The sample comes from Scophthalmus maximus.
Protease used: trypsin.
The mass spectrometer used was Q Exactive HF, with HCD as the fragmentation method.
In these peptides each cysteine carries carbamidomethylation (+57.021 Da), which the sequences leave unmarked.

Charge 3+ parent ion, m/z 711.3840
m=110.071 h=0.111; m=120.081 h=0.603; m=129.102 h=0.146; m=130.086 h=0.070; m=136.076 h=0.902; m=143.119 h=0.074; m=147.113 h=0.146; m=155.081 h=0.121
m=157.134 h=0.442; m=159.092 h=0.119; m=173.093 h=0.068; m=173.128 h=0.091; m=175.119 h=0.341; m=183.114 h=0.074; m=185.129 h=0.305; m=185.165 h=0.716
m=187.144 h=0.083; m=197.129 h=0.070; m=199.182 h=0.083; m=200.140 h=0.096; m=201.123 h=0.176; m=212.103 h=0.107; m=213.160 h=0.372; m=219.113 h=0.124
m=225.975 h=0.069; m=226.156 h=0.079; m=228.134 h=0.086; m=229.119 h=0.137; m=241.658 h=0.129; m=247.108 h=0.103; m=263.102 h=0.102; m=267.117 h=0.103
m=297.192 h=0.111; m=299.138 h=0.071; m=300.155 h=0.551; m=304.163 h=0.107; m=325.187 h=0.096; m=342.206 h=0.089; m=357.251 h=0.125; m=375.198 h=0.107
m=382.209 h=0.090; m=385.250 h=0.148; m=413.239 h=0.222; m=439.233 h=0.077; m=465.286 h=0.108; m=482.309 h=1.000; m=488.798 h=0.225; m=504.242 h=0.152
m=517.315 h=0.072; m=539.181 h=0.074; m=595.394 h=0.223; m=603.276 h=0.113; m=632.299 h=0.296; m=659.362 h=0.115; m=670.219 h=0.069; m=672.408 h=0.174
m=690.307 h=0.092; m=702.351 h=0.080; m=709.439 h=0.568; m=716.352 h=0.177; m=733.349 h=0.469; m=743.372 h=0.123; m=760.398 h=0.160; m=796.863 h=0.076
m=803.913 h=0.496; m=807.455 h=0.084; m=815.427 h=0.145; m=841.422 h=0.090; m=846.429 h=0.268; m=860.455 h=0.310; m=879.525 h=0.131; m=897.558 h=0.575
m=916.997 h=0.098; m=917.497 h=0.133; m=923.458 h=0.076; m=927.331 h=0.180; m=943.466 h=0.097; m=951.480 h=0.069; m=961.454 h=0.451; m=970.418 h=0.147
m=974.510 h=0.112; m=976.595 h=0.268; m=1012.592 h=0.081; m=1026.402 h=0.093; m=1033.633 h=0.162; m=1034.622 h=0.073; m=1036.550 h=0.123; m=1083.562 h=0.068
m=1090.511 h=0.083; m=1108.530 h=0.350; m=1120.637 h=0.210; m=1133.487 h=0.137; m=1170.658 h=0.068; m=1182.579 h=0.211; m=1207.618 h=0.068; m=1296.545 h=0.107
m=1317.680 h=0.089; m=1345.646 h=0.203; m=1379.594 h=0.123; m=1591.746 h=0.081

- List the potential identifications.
  ALDLLSSDFSADPKPFAPLK
Match confidence: 0.99

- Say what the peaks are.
  Imm-F = 120.08; y(1)-H2O = 129.10; y(1)-NH3 = 130.09; y(1) = 147.11; a(2) = 157.13; b(2) = 185.13; b(3) = 300.16; internal LDL = 342.21; y(3) = 357.25; b(4) = 413.24; y(12)(2+) = 659.36; y(6) = 672.41; y(14)(2+) = 760.40; y(15)(2+) = 803.91; y(16)(2+) = 860.46; y(8) = 897.56; y(17)(2+) = 917.00; y(17)(2+) isotope = 917.50; y(18)(2+) = 974.51; y(9) = 1012.59; y(11) = 1170.66
Another precursor seems to contribute: IVSDSEVTHDVYYTISGPGINLPPIR, 4+, precursor 711.37. Ions: y(1) = 175.12; b(2) = 213.16; y(4) = 482.31; y(5) = 595.39; y(6) = 709.44; y(9) = 976.60